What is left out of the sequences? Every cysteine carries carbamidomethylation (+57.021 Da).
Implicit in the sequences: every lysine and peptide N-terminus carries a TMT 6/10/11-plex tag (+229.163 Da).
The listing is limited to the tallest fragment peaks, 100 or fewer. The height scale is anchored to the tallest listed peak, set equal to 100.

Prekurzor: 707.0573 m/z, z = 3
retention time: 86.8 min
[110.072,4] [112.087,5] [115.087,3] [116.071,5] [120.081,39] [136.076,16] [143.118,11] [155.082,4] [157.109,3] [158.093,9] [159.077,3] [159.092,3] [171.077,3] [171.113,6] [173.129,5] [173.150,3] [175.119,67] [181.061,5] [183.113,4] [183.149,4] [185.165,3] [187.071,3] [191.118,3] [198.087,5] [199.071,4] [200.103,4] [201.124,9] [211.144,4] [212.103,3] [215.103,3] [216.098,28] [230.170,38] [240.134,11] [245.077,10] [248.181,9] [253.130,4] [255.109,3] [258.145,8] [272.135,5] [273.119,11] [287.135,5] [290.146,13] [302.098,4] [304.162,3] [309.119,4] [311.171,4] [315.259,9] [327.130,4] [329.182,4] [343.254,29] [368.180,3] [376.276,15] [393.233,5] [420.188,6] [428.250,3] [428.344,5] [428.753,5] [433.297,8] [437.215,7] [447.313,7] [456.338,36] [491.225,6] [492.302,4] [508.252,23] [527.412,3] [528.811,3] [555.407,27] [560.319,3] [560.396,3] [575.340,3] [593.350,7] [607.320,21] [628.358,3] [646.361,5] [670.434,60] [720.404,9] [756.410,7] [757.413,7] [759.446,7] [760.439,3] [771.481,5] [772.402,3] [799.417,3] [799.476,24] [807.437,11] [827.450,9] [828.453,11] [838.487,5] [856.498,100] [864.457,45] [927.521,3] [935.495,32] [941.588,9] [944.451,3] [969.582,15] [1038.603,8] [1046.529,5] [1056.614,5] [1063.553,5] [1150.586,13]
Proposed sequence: LIVDEGISQAGSLVAFDR [almost certain]
Modifications: only the fixed ones
Formula: C91[13C]4H156N23[15N]O30
Calculated monoisotopic mass: 2118.1524 Da
Share of listed intensity explained: 79%
Cleavages seen: 17 of 17
Residues whose order the peaks leave open: none
Interpreted peaks: {"b6": 856.498, "y1": 175.119, "b4": 670.434, "y8": 864.457, "immonium F": 120.081, "tag ion": 230.170, "b2": 456.338, "y9": 935.495, "b1": 343.254, "int SQ": 216.098, "b3": 555.407, "b5": 799.476, "y4": 508.252, "y5": 607.320, "b7": 969.582, "y2": 290.146, "y11": 1150.586, "int GIS-18": 240.134, "int GI-28": 143.118, "y2-17": 273.119, "y7": 807.437, "int DE": 245.077, "y6": 720.404, "int IS": 201.124, "a1": 315.259, "y1-17": 158.093, "a7": 941.588, "int GIS": 258.145, "b8-18": 1038.603, "y3": 437.215, "y4-17": 491.225, "int GI": 171.113, "y3-17": 420.188, "y10": 1063.553, "y10-17": 1046.529, "int SQA": 287.135, "y2-18": 272.135, "a5": 771.481, "a2": 428.344, "immonium R-17": 112.087, "int IS-28": 173.129, "b8": 1056.614, "b6-18": 838.487, "int SQ-18": 198.087, "int IS-18": 183.113, "int DEG": 302.098, "int ISQ-18": 311.171, "int QA": 200.103, "int ISQ": 329.182, "y5^2": 304.162, "int VD": 215.103, "a3": 527.412, "int EG": 187.071, "y1-18": 157.109, "int EG-28": 159.077}

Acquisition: Sample origin: Synechococcus elongatus PCC 7942 = FACHB-805. Experimental condition: strain: PCC 7942. Proteolysis: trypsin. Which instrument? Q Exactive HF.